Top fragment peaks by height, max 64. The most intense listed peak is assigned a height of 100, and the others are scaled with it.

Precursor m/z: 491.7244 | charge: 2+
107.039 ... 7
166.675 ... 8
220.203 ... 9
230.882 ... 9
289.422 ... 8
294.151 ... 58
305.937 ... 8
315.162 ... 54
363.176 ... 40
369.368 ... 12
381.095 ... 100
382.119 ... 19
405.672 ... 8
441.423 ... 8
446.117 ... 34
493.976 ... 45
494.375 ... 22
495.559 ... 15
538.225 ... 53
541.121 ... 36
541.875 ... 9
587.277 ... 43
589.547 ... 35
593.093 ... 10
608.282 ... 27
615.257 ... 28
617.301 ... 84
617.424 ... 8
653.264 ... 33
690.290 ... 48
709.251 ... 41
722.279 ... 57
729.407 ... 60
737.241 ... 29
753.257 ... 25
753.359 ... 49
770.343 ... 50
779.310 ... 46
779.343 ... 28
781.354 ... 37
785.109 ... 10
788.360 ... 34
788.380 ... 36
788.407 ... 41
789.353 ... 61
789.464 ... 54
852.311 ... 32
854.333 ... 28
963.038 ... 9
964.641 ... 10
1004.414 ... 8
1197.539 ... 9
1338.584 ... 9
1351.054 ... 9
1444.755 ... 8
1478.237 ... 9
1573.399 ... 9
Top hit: GHVIY(ph)EGK (85%); alternatively another sequence or form (15%)
Mods: phosphorylation on Y5
Chemical formula: C41H64N11O15P
Theoretical neutral mass: 981.4321 Da
Precursor mass error: +2.2 ppm
Observed mass: 981.434 Da
Peak annotations:
788.36,y6
294.15,b3
779.31,b6
315.16,y3-H2O
770.34,y6-H2O

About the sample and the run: The origin of the sample is Homo sapiens. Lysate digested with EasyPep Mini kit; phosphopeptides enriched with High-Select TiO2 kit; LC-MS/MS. Recorded for this sample: strain: HEK293T; material: cell lysate; extract: TiO2 phosphopeptide enrichment. The digest was prepared with trypsin.